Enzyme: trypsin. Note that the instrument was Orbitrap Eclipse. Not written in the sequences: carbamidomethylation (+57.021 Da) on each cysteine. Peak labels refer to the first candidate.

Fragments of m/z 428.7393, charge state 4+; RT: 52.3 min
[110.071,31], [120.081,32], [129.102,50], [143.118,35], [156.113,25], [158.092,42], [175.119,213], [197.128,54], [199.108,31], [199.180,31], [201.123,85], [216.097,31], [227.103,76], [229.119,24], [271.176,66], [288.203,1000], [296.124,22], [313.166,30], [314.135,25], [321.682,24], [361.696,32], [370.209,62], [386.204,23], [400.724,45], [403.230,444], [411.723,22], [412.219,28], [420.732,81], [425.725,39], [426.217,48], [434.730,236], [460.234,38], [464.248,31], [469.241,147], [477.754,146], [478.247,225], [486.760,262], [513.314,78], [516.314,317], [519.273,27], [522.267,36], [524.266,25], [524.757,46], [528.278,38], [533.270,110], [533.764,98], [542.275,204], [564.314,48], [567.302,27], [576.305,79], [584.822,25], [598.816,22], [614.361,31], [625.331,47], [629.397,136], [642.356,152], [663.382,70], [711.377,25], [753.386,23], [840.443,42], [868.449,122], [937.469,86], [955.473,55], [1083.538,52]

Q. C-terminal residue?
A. Arginine (R).

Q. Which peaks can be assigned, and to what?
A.
y1	175.119
y2	288.203
y3	403.230
y4	516.314
y5	629.397
b4	513.314
b5	642.356
b5++	321.682
b6++	370.209
b7	868.449
b7++	434.730
b8++	478.247
b9	1083.538
b9++	542.275
b10++	598.816
y1-NH3	158.092
y2-NH3	271.176
y3-NH3	386.204
b5-NH3	625.331
b5-NH3++	313.166
b6-NH3++	361.696
b7-H2O++	425.725
b7-NH3++	426.217
b8-H2O	937.469
b8-H2O++	469.241
b9-H2O++	533.270
b9-NH3++	533.764
a5	614.361
int EP-CO	199.108
int LD-CO	201.123
int SQ	216.097
int EP	227.103
int LD	229.119
int PES-H2O	296.124
int PES	314.135

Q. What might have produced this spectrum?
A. KLRDEPESQLLDIR (firm, 99%)

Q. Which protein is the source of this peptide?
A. Rhodanese-like domain-containing protein 4A, chloroplastic (KIW84_033341, A0A9D4Y0E4, Pisum sativum), residues 135 to 148.